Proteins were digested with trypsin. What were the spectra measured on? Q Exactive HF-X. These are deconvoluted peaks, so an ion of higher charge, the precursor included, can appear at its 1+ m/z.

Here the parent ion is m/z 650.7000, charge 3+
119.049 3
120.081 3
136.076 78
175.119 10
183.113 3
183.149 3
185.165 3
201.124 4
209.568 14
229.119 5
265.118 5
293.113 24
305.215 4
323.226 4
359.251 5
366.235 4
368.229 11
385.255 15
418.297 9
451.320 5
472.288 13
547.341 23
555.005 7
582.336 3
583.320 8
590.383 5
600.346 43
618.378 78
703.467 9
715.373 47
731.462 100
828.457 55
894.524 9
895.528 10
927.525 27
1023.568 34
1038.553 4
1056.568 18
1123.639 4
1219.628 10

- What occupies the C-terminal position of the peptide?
  R (arginine).

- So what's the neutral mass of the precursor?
  1949.078 Da, obtained as 3 × (m/z − 1.00728).

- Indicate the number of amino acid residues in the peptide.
  The peptide has 14 residues.

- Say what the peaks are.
  175.119 (y1+); 385.255 (y3+); 472.288 (y4+); 600.346 (y5+); 715.373 (y6+); 828.457 (y7+); 927.525 (y8+); 1056.568 (y9+); 1219.628 (y10+); 418.297 (b1+); 547.341 (b2+); 618.378 (b3+); 731.462 (b4+); 894.524 (b5+); 1023.568 (b6+); 368.229 (y3-NH3+); 582.336 (y5-H2O+); 583.320 (y5-NH3+); 1038.553 (y9-H2O+); 590.383 (a3+); 703.467 (a4+); 201.124 (internal EV-CO); 229.119 (internal EV); 265.118 (internal YE-CO); 293.113 (internal YE); 136.076 (imm Y); 305.215 (intact tag); 895.528 (b5+ M+1)

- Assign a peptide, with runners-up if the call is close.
  [+304.2071]-LEAIYEVIDQSPIR
Probability: 0.99

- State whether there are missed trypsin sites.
  Zero missed sites.

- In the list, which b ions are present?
  b1, b2, b3, b4, b5 and b6.

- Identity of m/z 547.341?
  Peak at m/z 547.341, assigned b2+: the first 2 residues (LE), charge 1+.

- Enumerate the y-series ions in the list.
  y1, y3, y4, y5, y6, y7, y8, y9 and y10.